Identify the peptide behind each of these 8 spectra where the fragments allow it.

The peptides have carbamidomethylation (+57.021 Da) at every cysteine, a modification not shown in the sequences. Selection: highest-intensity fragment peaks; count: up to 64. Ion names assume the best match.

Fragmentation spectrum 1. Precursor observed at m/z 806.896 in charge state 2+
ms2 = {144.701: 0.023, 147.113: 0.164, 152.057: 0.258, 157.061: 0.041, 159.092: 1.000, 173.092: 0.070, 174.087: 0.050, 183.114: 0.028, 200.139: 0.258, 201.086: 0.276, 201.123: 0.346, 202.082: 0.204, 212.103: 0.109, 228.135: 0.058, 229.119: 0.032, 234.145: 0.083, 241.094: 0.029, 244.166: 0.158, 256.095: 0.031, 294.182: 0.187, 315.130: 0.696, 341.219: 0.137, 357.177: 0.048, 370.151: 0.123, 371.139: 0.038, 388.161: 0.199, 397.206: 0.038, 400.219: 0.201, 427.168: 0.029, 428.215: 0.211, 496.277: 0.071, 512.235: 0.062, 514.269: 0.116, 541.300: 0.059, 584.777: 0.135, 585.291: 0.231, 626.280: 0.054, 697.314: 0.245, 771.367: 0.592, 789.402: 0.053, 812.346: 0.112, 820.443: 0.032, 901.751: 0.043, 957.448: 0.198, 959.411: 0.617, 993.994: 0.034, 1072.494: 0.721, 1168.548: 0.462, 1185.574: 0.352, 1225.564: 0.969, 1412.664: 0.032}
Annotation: 147.11 (y1+ +K), 234.15 (y2+ +S), 397.21 (y3+ +Y), 512.24 (y4+ +D), 626.28 (y5+ +N), 697.31 (y6+ +A), 812.35 (y7+ +D), 959.41 (y8+ +F), 1072.49 (y9+ +I), 1185.57 (y10+ +L), 771.37 (y13++ +ENI), 201.09 (b2+ +AE), 315.13 (b3+ +N), 428.22 (b4+ +I), 541.30 (b5+ +L), 1168.55 (y10-NH3+), 584.78 (y10-NH3++), 173.09 (a2+), 400.22 (a4+), 200.14 (internal NI-CO), 228.14 (internal NI), 341.22 (internal NIL), 357.18 (internal ENI)
Possible identities:
1) AENILIFDANDYSK [confident, 99%]
Modified residues: none | Elemental formula: C72H109N17O25 | Cleavages seen: 13 of 13 | Protein: Putative serine/threonine-protein kinase C01C4.3 (C01C4.3, Q11090) | Taxon: Caenorhabditis elegans | Measured neutral mass: 1611.777 Da

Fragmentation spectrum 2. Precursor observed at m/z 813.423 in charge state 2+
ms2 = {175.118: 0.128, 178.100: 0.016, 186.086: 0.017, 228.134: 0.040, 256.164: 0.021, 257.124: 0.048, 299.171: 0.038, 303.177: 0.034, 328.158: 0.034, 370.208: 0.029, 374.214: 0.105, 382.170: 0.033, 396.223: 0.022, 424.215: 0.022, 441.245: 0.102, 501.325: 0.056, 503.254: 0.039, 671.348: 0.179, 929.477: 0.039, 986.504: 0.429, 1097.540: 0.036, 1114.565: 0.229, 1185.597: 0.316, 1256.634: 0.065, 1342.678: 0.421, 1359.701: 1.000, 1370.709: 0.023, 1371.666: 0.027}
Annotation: 175.12 (y1+ +R), 303.18 (y2+ +Q), 374.21 (y3+ +A), 503.25 (y4+ +E), 929.48 (y8+), 986.50 (y9+ +G), 1114.57 (y10+ +Q), 1185.60 (y11+ +A), 1256.63 (y12+ +A), 256.16 (b3+ +AAL), 370.21 (b4+ +N), 441.25 (b5+ +A), 1097.54 (y10-NH3+), 424.22 (b5-NH3+), 186.09 (internal NA), 228.13 (internal LN), 257.12 (internal QQ), 299.17 (internal ALN)
Possible identities:
1) AALNAAQGGQQIEAQR [confident, 99%]
Modified residues: none | Elemental formula: C66H112N24O24 | Cleavages seen: 10 of 15 | Protein: Trichohyalin (CELE_W08G11.3, A0A486WYQ4) | Taxon: Caenorhabditis elegans | Measured neutral mass: 1624.831 Da

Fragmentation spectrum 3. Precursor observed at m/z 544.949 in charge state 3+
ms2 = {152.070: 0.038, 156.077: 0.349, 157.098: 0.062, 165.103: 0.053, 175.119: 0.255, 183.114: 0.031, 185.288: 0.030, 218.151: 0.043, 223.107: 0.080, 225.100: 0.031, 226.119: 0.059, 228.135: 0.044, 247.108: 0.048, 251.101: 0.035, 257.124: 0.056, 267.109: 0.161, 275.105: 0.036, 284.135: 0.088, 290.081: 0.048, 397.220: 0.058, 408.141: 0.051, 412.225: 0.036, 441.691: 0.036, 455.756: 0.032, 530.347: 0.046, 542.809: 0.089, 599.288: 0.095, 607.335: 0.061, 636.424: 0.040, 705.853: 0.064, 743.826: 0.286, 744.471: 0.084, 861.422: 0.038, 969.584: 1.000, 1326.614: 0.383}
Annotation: 744.47 (y6+), 969.58 (y8+ +PQ), 542.81 (y9++ +D), 607.34 (y10++ +E), 257.12 (b3+ +GAQ), 408.14 (internal YED)
Possible identities:
1) GAQYEDPQTLNLRK [probable, 90%]
Modified residues: none | Elemental formula: C70H113N21O24 | Cleavages seen: 5 of 13 | Protein: DNA-directed RNA polymerase subunit (rpoa-1, G5ED21) | Taxon: Caenorhabditis elegans | Measured neutral mass: 1631.825 Da

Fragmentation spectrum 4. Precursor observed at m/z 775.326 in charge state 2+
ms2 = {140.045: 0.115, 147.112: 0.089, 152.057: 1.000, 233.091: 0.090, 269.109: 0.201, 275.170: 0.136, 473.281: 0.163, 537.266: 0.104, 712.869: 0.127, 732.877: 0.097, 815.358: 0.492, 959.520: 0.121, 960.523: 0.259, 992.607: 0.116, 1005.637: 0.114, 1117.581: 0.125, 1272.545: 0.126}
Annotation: 147.11 (y1+ +K), 275.17 (y2+ +Q), 537.27 (y4+ +DF), 815.36 (y6+ +YD), 1272.55 (y10+)
Possible identities:
1) YNDENVYDDFQK [probable, 90%]
Modified residues: none | Elemental formula: C68H92N16O26 | Cleavages seen: 5 of 11 | Protein: RSD-2 domain-containing protein (rsd-2, Q9XUE3) | Taxon: Caenorhabditis elegans | Measured neutral mass: 1548.637 Da

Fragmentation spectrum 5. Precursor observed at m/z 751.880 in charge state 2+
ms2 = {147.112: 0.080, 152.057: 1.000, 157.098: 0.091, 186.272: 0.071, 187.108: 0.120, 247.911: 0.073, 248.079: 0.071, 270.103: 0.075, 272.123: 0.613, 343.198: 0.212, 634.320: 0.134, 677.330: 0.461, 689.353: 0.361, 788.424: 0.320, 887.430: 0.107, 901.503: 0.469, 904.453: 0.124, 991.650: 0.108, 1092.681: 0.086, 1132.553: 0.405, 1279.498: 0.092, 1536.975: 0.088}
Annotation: 147.11 (y1+ +K), 677.33 (y6+), 904.45 (y8+ +QV), 1132.55 (y10+ +DL), 157.10 (b2+ +VG), 272.12 (b3+ +D), 343.20 (y3-NH3+), 887.43 (y8-NH3+)
Possible identities:
1) VGDVDLQVEGMNVK [probable, 90%]
Modified residues: none | Elemental formula: C63H107N17O23S | Cleavages seen: 6 of 13 | Protein: BZIP domain-containing protein (gei-4, H2L0F6) | Taxon: Caenorhabditis elegans | Measured neutral mass: 1501.745 Da

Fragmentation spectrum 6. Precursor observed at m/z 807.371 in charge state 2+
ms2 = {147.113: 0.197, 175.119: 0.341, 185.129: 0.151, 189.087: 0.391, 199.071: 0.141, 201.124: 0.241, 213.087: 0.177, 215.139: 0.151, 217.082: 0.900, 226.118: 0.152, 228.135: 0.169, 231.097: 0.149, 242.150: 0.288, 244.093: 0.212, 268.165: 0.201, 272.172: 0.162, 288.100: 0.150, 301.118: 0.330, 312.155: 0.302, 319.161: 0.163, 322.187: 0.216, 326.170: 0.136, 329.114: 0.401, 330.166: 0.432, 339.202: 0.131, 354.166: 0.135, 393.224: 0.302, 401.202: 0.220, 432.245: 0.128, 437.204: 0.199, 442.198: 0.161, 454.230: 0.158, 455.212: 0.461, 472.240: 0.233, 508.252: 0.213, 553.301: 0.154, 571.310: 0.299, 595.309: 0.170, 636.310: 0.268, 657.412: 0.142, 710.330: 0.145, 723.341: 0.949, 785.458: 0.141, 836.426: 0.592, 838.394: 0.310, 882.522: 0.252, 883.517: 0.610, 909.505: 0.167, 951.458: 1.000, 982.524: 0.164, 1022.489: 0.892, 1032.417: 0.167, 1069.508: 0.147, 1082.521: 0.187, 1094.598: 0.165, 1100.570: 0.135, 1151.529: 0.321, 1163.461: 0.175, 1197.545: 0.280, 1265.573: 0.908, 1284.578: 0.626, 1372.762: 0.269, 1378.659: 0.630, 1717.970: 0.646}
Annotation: 147.11 (y1+ +K), 319.16 (y3+ +GD), 432.25 (y4+ +L), 595.31 (y5+ +Y), 710.33 (y6+ +D), 838.39 (y7+ +Q), 1082.52 (y9+ +MI), 1197.55 (y10+ +D), 1284.58 (y11+ +S), 217.08 (b2+ +DT), 330.17 (b3+ +I), 199.07 (b2-H2O+), 312.16 (b3-H2O+), 189.09 (a2+)
Possible identities:
1) DTISDMIQDYLGDK [confident, 99%]
Modified residues: none | Elemental formula: C68H108N16O27S | Cleavages seen: 10 of 13 | Protein: DNA replication licensing factor MCM7 (mcm-7, O16297) | Taxon: Caenorhabditis elegans | Measured neutral mass: 1612.727 Da

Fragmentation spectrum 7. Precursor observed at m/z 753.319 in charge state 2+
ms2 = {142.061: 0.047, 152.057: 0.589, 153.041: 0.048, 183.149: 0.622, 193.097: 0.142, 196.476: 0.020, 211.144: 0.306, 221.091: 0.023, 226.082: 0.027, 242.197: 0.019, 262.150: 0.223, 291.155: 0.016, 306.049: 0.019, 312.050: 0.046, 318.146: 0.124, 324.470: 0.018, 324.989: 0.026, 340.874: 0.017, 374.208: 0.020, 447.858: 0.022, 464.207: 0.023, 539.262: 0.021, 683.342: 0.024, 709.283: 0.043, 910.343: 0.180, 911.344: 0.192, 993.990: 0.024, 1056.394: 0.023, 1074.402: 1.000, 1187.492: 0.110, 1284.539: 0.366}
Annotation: 262.15 (y2+ +SR), 211.14 (b2+ +LP), 183.15 (a2+)
Possible identities:
1) LPSVECCHCTSR [possible, 60%]
2) none of these [possible, 40%]
Measured neutral mass: 1504.623 Da

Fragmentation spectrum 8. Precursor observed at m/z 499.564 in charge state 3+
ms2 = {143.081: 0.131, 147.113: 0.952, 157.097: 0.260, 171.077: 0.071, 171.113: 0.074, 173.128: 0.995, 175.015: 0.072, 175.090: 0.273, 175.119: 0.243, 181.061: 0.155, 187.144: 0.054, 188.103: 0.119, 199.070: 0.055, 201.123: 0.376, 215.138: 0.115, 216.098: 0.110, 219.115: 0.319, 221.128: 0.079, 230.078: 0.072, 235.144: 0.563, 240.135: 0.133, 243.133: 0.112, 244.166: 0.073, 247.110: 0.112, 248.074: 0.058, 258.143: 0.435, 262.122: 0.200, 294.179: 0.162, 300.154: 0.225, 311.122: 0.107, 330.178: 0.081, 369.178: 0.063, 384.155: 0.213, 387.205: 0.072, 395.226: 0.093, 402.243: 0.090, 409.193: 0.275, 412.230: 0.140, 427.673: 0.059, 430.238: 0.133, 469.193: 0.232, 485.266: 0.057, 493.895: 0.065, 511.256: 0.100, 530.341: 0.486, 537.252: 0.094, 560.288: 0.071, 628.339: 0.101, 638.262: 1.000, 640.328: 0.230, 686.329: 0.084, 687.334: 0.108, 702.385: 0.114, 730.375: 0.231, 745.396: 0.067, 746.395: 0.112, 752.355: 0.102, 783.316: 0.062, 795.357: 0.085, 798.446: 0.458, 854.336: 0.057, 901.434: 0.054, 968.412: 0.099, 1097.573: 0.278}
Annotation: 147.11 (y1+ +K), 294.18 (y2+ +F), 395.23 (y3+ +T), 730.38 (y6+ +STF), 409.19 (b3+ +DRH), 262.12 (b4++ +N), 638.26 (b5+ +D), 384.16 (b6++ +E), 854.34 (b7+ +S), 427.67 (b7++), 311.12 (b5-NH3++), 469.19 (b8-H2O++)
Possible identities:
1) DRHNDESTFTFK [confident, 99%]
Modified residues: none | Elemental formula: C64H93N19O23 | Cleavages seen: 8 of 11 | Protein: Nucleolar complex protein 3 homolog (C37H5.5, P91136) | Taxon: Caenorhabditis elegans | Measured neutral mass: 1495.670 Da

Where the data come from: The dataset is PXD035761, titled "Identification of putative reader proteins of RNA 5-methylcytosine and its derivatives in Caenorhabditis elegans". The sample under study is from Caenorhabditis elegans. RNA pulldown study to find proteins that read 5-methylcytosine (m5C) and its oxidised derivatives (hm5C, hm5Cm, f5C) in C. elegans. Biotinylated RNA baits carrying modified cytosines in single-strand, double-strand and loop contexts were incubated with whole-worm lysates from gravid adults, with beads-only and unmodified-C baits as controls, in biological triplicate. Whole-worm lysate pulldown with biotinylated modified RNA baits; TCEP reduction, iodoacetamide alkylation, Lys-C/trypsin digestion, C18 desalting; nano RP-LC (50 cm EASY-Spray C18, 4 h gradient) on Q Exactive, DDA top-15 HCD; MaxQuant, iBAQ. The proteins underwent trypsin digestion. Mass spectrometer: Q Exactive. Fragments with a clear isotope pattern were recalculated as singly charged ions.